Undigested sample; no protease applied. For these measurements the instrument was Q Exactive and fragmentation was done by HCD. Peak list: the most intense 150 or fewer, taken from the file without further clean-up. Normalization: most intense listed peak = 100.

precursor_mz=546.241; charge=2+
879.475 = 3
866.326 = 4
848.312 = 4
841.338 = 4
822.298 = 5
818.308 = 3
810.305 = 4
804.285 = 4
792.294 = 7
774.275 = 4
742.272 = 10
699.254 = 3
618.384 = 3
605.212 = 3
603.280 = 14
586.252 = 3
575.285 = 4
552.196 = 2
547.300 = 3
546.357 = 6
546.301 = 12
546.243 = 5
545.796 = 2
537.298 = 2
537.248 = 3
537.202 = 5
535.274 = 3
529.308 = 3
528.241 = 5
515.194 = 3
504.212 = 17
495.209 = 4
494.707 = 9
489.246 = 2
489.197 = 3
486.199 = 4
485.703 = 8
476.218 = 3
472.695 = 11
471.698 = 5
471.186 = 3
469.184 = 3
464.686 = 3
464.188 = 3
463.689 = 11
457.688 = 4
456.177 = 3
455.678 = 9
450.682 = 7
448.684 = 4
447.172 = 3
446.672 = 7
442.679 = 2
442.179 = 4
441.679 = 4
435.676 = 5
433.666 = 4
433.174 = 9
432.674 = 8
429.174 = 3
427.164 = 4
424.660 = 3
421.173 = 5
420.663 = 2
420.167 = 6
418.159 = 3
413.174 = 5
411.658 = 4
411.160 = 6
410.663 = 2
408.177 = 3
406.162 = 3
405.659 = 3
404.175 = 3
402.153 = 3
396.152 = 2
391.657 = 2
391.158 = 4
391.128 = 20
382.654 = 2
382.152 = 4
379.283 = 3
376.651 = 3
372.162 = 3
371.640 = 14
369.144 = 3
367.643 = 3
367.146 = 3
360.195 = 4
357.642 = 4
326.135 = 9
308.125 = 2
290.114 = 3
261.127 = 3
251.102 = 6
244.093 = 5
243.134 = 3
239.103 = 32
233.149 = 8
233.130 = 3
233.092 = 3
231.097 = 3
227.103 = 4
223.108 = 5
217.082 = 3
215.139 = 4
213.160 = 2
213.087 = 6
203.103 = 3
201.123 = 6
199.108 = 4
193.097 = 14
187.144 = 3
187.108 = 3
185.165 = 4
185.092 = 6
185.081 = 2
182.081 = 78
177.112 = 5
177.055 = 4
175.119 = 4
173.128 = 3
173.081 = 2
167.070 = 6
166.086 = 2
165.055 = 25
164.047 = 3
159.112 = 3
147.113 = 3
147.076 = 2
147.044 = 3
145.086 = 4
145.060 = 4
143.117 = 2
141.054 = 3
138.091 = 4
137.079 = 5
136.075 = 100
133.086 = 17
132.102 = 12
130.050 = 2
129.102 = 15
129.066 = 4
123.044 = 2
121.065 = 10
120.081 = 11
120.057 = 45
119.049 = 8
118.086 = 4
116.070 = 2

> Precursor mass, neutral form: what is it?
From (m/z − 1.00728) × 2 we get 1090.467 Da.

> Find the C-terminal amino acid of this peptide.
Tyrosine (Y).

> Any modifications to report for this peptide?
Yes, modified as follows: oxidation on M3.

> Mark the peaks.
182.081 -> y1, 239.103 -> y2, 326.135 -> y3, 489.197 -> y4, 244.093 -> b2, 391.128 -> b3, 504.212 -> b4, 603.280 -> b5, 308.125 -> y3-H2O, 471.186 -> y4-H2O, 586.252 -> b5-NH3, 476.218 -> a4, 575.285 -> a5, 546.243 -> precursor++, 360.195 -> int. M[+15.9949]LV, 136.075 -> Imm-Y, 137.079 -> Imm-Y isotope

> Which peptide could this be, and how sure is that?
NEM[+15.9949]LVYSGY
How sure: 99%